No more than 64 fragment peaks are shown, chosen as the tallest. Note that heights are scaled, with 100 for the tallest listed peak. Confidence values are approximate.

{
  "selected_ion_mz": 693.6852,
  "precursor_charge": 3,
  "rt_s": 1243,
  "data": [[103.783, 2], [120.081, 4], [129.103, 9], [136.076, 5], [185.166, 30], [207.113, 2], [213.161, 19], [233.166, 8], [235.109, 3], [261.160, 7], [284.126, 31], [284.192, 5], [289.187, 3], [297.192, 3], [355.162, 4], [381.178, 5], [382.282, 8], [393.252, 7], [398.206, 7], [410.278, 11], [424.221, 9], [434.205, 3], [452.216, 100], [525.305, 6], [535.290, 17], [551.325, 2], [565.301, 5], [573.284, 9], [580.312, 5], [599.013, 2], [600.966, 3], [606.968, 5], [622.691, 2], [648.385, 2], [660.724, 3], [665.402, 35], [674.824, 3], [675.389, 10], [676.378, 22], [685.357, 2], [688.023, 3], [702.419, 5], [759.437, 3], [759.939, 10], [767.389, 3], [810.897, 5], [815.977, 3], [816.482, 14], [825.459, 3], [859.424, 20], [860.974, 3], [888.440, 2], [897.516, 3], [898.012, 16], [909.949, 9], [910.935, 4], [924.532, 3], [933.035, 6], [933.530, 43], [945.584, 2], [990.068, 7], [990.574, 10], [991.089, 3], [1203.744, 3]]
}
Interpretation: FLTPSGKYEFYSQRAER 0.90
Mods: none; Formula: C95H139N25O28; Theoretical neutral mass: 2078.0221 Da; Bonds covered: 6 of 16; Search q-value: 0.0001; Protein: Molybdopterin oxidoreductase (DEACI_1719, A0A8S0Y3Z7)
Annotated peaks: 674.824 [y10^2], 767.389 [y12^2], 810.897 [y13^2], 859.424 [y14^2], 573.284 [y14^3], 909.949 [y15^2], 606.968 [y15^3], 261.160 [b2], 888.440 [b15^2], 233.166 [a2], 120.081 [immonium F], 136.076 [immonium Y]

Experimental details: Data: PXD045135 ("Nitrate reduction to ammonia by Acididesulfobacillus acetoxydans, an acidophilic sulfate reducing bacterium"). The sample derives from Acididesulfobacillus acetoxydans. Sample conditions: strain: DSM 29876; material: cells; medium: anoxic basal medium with glycerol and yeast extract; time: mid-exponential phase; treatment: sulfate as electron acceptor (20 mM sulfate). Digestion was done with trypsin. Instrument: Orbitrap Exploris 480, HCD.